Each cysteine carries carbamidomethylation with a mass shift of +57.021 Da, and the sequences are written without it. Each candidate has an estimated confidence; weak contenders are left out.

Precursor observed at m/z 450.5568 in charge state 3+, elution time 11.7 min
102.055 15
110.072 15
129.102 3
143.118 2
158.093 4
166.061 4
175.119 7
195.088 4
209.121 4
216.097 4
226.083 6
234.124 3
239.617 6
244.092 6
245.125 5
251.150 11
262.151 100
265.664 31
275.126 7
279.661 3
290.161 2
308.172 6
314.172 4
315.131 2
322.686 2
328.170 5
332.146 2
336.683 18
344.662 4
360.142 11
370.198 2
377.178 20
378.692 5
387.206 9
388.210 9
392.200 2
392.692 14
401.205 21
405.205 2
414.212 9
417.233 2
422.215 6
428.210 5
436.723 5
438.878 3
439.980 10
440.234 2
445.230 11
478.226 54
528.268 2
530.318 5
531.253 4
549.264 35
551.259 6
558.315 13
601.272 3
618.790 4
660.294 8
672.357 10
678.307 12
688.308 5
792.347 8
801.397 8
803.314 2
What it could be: {"IHHGINEATN[+0.9840]SR": 0.99}
Error: +0.1 ppm | Matched intensity: 79% | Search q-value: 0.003 | Protein match: GOLD domain-containing protein (NEZAVI_LOCUS1012, A0A9P0E745) | Species: Nezara viridula
Ion assignments:
102.055 15 E immonium
110.072 15 H immonium
129.102 3 ?
143.118 2 ?
158.093 4 y1-17
166.061 4 ?
175.119 7 y1
195.088 4 internal HG
209.121 4 ?
216.097 4 internal NE-28
226.083 6 internal NE-18
234.124 3 ?
239.617 6 y4^2
244.092 6 internal NE
245.125 5 y2-17
251.150 11 b2
262.151 100 y2
265.664 31 ?
275.126 7 internal HH
279.661 3 b5^2
290.161 2 ?
308.172 6 internal HGI
314.172 4 ?
315.131 2 internal NEA
322.686 2 ?
328.170 5 b6-17^2
332.146 2 internal HHG
336.683 18 b6^2
344.662 4 ?
360.142 11 ?
370.198 2 b3-18
377.178 20 y3
378.692 5 ?
387.206 9 ?
388.210 9 b3
392.200 2 b7-18^2
392.692 14 b7-17^2
401.205 21 b7^2
405.205 2 ?
414.212 9 ?
417.233 2 a4
422.215 6 internal HGIN
428.210 5 b8-17^2
436.723 5 b8^2
438.878 3 ?
439.980 10 ?
440.234 2 ?
445.230 11 b4
478.226 54 y4
528.268 2 ?
530.318 5 a5
531.253 4 y5-18
549.264 35 y5
551.259 6 ?
558.315 13 b5
601.272 3 ?
618.790 4 y11^2
660.294 8 y6-18
672.357 10 b6
678.307 12 y6
688.308 5 ?
792.347 8 y7
801.397 8 b7
803.314 2 ?

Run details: Sample source (organism): Nezara viridula. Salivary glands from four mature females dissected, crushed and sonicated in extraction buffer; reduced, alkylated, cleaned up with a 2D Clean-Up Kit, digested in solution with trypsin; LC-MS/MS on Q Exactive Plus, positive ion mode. Sample conditions: material: salivary glands; sex and stage: mature female; extract: soluble protein extract, trypsin digest. The peptides come from proteins digested with trypsin. Instrument used: Q Exactive Plus.